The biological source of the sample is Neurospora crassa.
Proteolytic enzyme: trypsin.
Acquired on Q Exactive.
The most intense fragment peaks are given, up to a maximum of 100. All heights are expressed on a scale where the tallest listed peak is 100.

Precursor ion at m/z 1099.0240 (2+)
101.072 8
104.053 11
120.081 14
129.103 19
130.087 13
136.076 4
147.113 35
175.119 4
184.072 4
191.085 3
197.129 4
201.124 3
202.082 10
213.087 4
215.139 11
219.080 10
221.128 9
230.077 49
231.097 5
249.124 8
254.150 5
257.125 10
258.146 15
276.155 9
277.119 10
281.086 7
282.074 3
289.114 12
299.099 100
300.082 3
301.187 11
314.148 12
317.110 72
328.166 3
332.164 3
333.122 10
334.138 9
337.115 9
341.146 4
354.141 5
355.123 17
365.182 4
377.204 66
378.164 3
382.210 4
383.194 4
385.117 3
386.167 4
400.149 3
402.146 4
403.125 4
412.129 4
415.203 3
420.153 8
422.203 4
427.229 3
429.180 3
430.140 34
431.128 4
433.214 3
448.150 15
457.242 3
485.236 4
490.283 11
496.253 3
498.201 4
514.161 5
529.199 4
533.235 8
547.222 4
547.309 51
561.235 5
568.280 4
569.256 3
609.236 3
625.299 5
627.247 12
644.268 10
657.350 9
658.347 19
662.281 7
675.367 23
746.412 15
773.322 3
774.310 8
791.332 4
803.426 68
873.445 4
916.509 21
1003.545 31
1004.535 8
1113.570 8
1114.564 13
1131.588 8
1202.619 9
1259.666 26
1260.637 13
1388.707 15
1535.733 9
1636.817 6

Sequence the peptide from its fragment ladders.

The precursor m/z of 1099.0240 at charge 2+ translates to a neutral mass of 2196.033 Da.

y ladder from the C-terminus, baseline water + proton = 19.018:
y1 147.113: +128.095 = K
y2 276.155: +129.042 = E
y3 377.204: +101.049 = T
y4 490.283: +113.079 = L/I
y5 547.309: +57.026 = G
y6 675.367: +128.058 = Q
y7 746.412: +71.045 = A
y8 803.426: +57.014 = G
y9 916.509: +113.083 = L/I
y10 1003.545: +87.036 = S
y11 1131.588: +128.043 = Q
y? 1259.666: +128.078 = a mass that would fit K, or Q, or A + G
y? 1388.707: +129.041 = E
y? 1636.817: +248.110 = a mass that would fit F + T
Spacing between the final y ion and MH+: 560.22 = a gap that this step does not resolve

Beginning at a proton (1.007), read the b ions from the N-terminus:
b2 230.077: +229.070 = a mass that would fit D + N
b3 317.110: +87.033 = S
b4 448.150: +131.040 = M
b5 561.235: +113.085 = L/I
b6 662.281: +101.046 = T

Given the precursor mass, the b ion at 662.281 and the y ion at 1388.707 break bonds that are 147.06 apart: F

Combined: {229.070}SMLTFE{128.078}QSLGAQGLTEK. These steps give only the mass of each gap. Read L as L or I.

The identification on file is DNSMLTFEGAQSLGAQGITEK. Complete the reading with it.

The gap of 229.070 is DN, calculated 229.070.
The gap of 128.078 is GA, calculated 128.059.
The peptide's calculated mass is 2196.037 Da.

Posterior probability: 99%
What each peak is: 299.10 (b3-H2O) | 317.11 (b3) | 803.43 (y8) | 377.20 (y3) | 547.31 (y5) | 230.08 (b2) | 147.11 (y1) | 430.14 (b4-H2O) | 1003.55 (y10) | 1259.67 (y13) | 675.37 (y6) | 916.51 (y9) | 129.10 (y1-H2O) | 658.35 (y6-NH3) | 1388.71 (y14) | 258.15 (y2-H2O) | 448.15 (b4) | 746.41 (y7) | 120.08 (immonium F) | 130.09 (y1-NH3) | 1114.56 (y11-NH3) | 289.11 (a3) | 314.15 (int. GAQG) | 215.14 (int. LT) | 104.05 (immonium M) | 490.28 (y4) | 333.12 (int. NSM) | 277.12 (int. FE) | 219.08 (int. SM) | 202.08 (a2) | 644.27 (b6-H2O) | 257.13 (int. GAQ) | 221.13 (int. TF-CO) | 276.16 (y2) | 657.35 (y6-H2O) | 334.14 (int. FEG) | 1131.59 (y11) | 249.12 (int. TF) | 420.15 (a4) | 533.24 (a5) | 101.07 (immonium Q) | 662.28 (b6) | 1636.82 (y16) | 561.24 (b5) | 231.10 (int. TE) | 197.13 (int. LT-H2O) | 791.33 (b7-H2O) | 386.17 (int. EGAQ) | 431.13 (b4-NH3) | 213.09 (int. TE-H2O) | 300.08 (b3-NH3) | 191.09 (int. SM-CO) | 332.16 (int. SML) | 378.16 (int. TFE) | 433.21 (int. SMLT) | 201.12 (int. SL)